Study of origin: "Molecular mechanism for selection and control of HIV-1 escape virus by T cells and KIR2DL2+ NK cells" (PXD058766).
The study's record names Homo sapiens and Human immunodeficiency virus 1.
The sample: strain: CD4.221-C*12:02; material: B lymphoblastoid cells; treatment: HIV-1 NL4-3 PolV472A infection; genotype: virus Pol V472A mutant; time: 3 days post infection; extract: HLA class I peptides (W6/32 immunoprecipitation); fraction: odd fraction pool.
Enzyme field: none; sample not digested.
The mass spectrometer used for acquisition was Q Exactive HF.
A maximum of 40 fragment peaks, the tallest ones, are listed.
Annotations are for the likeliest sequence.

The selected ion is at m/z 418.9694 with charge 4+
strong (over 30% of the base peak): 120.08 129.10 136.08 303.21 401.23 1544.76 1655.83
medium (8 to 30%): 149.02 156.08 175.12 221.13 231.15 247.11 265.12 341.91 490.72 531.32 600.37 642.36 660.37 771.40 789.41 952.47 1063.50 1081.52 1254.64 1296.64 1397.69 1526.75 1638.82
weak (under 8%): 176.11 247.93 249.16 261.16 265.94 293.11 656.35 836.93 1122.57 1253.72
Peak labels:
* 175.12 = y1
* 303.21 = y2
* 531.32 = y4
* 660.37 = y5
* 789.41 = y6
* 952.47 = y7
* 1081.52 = y8
* 1296.64 = y10
* 1397.69 = y11
* 1544.76 = y12
* 642.36 = y5-H2O
* 771.40 = y6-H2O
* 1063.50 = y8-H2O
* 1526.75 = y12-H2O
* 836.93 = p++
* 265.12 = internal EY-CO
* 293.11 = internal EY
* 120.08 = immonium F
* 136.08 = immonium Y
Proposed sequence: KFTSKEYEEIDKR, 99%
Intensity explained: 54%; Source protein: Phospholipid-transporting ATPase IF (ATP11B, Q9Y2G3); Location: 634-646; Species: Homo sapiens; Stretches of unproven order: S4-K5, I10-D11